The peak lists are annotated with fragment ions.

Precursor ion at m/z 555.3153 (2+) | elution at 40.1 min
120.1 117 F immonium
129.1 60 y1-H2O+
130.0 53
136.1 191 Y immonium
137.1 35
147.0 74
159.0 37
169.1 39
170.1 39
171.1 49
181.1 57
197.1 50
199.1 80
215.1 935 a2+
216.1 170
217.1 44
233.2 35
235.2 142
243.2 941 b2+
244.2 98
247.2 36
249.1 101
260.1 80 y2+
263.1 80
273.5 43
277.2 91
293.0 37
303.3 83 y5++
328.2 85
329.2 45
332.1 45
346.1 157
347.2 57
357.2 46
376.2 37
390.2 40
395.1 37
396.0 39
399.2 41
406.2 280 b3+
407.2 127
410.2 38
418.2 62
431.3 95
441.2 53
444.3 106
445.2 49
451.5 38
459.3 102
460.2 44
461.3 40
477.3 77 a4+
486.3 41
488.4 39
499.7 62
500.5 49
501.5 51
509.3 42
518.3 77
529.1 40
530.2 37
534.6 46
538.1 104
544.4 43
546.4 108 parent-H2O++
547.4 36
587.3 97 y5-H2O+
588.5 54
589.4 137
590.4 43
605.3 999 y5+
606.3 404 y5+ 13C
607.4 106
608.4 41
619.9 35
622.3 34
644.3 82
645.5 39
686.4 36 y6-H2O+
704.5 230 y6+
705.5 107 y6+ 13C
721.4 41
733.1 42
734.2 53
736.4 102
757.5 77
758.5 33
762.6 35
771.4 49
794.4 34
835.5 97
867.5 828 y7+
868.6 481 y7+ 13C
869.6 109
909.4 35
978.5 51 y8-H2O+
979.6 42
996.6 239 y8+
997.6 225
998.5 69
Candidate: IEYVPTFIK (confidence 99%)
PTMs: none; Chemical formula: C55H84N10O14; Mass error: -0.7 ppm; Backbone bonds with an ion: 5 of 8; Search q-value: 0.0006; Measured neutral mass: 1108.616 Da

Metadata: Experimental condition: organism: Ruminiclostridium cellulolyticum + Desulfovibrio vulgaris + Methanospirillum hungatei + Methanosaeta concilii; strain: H10 + Hildenborough + JF-1 + GP6; material: cells (quad-culture cell pellet); medium: modified VM medium with 10 g/L cellulose. Peptides were produced with trypsin as the protease. Spectra were recorded on LTQ Orbitrap Elite using HCD fragmentation. Fragment masses are of low resolution, good to about 0.5 m/z.